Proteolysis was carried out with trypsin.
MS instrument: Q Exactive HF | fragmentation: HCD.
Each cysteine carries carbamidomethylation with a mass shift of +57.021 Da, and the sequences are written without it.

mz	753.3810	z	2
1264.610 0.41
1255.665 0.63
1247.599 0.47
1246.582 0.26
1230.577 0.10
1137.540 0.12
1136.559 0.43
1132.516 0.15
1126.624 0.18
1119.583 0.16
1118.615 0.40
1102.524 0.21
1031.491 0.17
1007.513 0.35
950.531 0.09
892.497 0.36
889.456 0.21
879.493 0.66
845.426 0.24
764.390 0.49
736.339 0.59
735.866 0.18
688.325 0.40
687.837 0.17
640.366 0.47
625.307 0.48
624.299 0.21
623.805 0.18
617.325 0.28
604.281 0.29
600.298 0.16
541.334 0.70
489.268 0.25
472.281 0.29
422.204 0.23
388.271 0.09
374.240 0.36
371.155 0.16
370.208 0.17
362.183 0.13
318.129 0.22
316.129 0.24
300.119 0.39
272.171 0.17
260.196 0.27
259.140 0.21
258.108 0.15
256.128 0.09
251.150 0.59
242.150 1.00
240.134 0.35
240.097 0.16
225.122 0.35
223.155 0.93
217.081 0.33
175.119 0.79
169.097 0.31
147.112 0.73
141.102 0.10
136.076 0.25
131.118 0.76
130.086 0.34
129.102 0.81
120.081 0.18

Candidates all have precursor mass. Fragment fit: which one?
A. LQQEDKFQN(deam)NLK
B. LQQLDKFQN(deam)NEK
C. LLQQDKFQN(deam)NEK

A
Matched b and y ion counts: 14 for A, 5 for B and 1 for C.

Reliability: very high
Peak assignments: imm. F at 120.081; y1-H2O at 129.102; y1-NH3 at 130.086; y1 at 147.112; b2-NH3 at 225.122; b2 at 242.150; y2 at 260.196; b3 at 370.208; y3 at 374.240; y4 at 489.268; y5-NH3 at 600.298; y5 at 617.325; y10-H2O^2 at 623.805; y10-NH3^2 at 624.299; y11-H2O^2 at 687.837; y11-NH3^2 at 688.325; y6 at 764.390; y7 at 892.497; y8 at 1007.513; b9 at 1132.516; y9 at 1136.559; b10 at 1246.582; y10-NH3 at 1247.599; y10 at 1264.610